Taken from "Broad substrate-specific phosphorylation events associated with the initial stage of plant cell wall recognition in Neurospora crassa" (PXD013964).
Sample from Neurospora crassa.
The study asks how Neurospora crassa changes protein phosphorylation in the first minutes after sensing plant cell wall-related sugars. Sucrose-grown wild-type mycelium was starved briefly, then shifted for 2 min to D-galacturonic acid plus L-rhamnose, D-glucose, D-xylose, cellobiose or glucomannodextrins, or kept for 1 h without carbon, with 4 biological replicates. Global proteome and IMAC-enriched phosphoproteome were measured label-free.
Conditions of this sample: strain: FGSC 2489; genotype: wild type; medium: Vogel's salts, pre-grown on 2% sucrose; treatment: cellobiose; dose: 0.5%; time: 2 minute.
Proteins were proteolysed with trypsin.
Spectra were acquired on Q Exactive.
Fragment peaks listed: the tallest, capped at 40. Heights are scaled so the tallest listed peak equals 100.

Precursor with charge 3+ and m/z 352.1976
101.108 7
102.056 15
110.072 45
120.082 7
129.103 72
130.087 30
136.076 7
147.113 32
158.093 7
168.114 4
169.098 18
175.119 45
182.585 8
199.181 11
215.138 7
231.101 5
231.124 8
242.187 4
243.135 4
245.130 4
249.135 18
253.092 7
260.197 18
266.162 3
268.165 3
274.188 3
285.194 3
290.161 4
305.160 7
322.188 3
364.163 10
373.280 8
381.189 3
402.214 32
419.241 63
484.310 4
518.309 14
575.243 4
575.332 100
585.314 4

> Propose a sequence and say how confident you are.
KHDATELIK
Probability: 90%

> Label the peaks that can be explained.
101.108 (a_1) | 102.056 (E immonium) | 110.072 (H immonium) | 129.103 (y_1-H2O) | 130.087 (y_1-NH3) | 147.113 (y_1) | 182.585 (b_3-NH3^2) | 242.187 (y_2-H2O) | 249.135 (b_2-NH3) | 260.197 (y_2) | 266.162 (b_2) | 364.163 (b_3-NH3) | 373.280 (y_3) | 381.189 (b_3) | 484.310 (y_4-H2O)

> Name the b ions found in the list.
b2 and b3.

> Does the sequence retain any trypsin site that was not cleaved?
1 in total, after K1.

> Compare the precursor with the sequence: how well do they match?
The deviation from the calculated m/z of 352.2012 is -10.3 ppm.

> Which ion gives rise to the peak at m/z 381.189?
Peak at m/z 381.189, assigned b_3: the first 3 residues (KHD), charge 1+.